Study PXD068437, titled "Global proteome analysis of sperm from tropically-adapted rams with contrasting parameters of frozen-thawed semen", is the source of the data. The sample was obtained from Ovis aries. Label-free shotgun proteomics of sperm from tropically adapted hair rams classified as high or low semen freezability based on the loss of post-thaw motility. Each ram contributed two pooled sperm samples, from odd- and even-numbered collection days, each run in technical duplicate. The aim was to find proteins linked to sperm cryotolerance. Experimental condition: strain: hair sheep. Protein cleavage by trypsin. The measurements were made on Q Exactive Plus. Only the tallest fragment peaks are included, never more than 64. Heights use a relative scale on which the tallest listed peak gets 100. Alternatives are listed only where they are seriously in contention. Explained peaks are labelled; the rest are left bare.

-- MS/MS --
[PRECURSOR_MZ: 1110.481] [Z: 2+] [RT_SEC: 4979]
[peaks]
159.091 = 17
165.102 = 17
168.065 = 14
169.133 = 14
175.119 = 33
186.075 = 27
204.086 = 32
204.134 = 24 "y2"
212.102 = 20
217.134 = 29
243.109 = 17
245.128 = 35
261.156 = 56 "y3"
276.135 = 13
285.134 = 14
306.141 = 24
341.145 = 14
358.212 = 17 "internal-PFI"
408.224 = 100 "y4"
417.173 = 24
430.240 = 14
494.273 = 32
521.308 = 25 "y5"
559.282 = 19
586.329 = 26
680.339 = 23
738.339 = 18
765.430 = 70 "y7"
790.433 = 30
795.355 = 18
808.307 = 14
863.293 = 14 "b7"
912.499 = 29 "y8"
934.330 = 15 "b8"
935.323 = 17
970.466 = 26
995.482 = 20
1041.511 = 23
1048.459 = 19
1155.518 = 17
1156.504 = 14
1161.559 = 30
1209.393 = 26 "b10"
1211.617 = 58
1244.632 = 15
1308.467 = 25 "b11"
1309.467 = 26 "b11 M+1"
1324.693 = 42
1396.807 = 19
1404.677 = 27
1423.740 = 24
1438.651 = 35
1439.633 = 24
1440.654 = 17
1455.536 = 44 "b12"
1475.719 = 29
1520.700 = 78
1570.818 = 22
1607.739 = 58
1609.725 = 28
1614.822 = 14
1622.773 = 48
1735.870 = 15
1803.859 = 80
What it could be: {"FC[+57.0215]SESDHAN[+0.9840]C[+57.0215]VFPFIFGGK": "good"}
Formula: C100H138N24O30S2 | Calculated mass: 2218.9452 Da | Cleavages seen: 9 of 18 | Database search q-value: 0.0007 | Order not fixed by the main ion series: F1-H7, N9-C10, P13-F14, G18-K19